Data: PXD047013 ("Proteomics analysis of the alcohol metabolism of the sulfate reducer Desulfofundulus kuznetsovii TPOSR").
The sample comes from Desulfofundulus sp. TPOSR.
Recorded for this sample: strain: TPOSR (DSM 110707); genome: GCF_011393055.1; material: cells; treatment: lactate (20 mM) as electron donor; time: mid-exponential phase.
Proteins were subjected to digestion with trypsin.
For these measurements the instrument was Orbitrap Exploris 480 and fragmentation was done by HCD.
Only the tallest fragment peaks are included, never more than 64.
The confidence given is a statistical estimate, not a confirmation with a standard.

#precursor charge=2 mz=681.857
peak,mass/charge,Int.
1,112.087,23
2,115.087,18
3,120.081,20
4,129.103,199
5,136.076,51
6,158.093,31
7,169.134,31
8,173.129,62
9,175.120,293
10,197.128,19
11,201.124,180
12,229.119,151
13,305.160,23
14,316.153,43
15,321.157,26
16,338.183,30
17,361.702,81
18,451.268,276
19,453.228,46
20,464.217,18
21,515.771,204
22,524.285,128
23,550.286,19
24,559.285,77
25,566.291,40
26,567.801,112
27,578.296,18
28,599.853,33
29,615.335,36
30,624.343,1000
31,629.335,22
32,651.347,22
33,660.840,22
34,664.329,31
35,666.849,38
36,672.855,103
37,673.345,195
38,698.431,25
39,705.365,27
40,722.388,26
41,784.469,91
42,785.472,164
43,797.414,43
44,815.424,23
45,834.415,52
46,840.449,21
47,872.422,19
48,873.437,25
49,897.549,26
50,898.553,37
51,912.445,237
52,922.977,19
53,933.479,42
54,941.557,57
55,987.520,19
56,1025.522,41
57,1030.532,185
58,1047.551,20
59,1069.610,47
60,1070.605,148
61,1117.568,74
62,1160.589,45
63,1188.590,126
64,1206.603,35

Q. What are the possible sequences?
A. DLSPVERDIYR
Chance of being right: 0.99

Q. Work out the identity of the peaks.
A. [(112.087, "immonium R-17"), (136.076, "immonium Y"), (158.093, "y1-17"), (169.134, "int PV-28"), (175.120, "y1"), (197.128, "int PV"), (201.124, "a2"), (229.119, "b2"), (316.153, "b3"), (321.157, "y2-17"), (338.183, "y2"), (361.702, "y5^2+"), (451.268, "y3"), (515.771, "y8-17^2+"), (524.285, "y8^2+"), (559.285, "y9-17^2+"), (566.291, "y4"), (567.801, "y9^2+"), (615.335, "y10-18^2+"), (624.343, "y10^2+"), (672.855, "p-18^2+"), (673.345, "p-17^2+"), (705.365, "y5-17"), (722.388, "y5"), (797.414, "b7"), (834.415, "y6-17"), (912.445, "b8"), (933.479, "y7-17"), (1025.522, "b9"), (1030.532, "y8-17"), (1047.551, "y8"), (1117.568, "y9-17"), (1188.590, "b10")]

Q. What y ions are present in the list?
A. y1, y2, y3, y4, y5, y8, y9 and y10.

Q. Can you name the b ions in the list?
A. b2, b3, b7, b8, b9 and b10.

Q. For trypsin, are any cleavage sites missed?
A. Uncut after R7; total 1.

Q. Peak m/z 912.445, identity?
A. m/z 912.445 = b8; the first 8 residues (DLSPVERD), charge 1+.